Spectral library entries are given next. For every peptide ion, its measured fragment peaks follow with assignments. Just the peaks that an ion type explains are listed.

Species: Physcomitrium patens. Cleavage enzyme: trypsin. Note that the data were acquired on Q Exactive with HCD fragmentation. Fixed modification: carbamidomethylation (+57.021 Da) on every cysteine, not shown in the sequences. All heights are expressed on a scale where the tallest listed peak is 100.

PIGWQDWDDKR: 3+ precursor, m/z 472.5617
pic 101.07 / 21 immonium Q, pic 159.09 / 76 immonium W, pic 175.12 / 34 y1, pic 183.15 / 100 a2, pic 211.14 / 19 b2, pic 303.21 / 76 y2,
pic 533.27 / 28 y4, pic 603.27 / 37 y9++, pic 719.34 / 25 y5, pic 834.38 / 35 y6, pic 945.41 / 18 y7-NH3
Match probability: 0.99